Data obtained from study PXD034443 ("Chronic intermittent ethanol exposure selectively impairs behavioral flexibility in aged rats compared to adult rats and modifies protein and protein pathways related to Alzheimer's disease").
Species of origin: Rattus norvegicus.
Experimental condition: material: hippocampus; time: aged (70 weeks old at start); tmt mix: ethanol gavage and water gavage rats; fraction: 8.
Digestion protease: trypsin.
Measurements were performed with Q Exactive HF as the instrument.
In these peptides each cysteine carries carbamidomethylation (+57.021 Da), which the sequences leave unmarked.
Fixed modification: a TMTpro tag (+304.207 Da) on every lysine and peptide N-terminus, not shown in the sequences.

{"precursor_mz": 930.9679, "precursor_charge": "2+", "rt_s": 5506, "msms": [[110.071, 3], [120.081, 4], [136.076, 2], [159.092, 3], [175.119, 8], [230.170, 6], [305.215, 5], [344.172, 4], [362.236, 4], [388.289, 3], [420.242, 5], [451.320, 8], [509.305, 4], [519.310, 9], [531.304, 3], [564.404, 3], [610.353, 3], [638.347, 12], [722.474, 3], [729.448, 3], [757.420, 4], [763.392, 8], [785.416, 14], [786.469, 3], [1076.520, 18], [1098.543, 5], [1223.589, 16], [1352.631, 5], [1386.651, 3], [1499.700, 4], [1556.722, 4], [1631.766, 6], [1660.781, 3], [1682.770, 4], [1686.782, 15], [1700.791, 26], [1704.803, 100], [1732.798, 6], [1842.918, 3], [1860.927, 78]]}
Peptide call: GFEFPSEMTGIWR (0.99)
Elemental formula: C80[13C]7H126N18[15N]2O23S
Theoretical neutral mass: 1859.9201 Da
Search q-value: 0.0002
Source protein: Chloride intracellular channel protein 6 (Clic6, Q811Q2)
Residues: 567-579
Species: Rattus norvegicus
Observed mass: 1859.921 Da
Order not fixed by the main ion series: P5-E7, M8-T9, G10-W12
Annotated peaks: 1860.927 is precursor; 1076.520 is y9; 1223.589 is y10; 785.416 is b4; 638.347 is b3; 763.392 is y6; 175.119 is y1; 305.215 is whole tag; 1098.543 is b7; 1352.631 is y11; 362.236 is b1; 757.420 is a4; 344.172 is y2-NH3; 120.081 is immonium F; 509.305 is b2; 1499.700 is y12; 159.092 is immonium W; 610.353 is a3; 531.304 is y4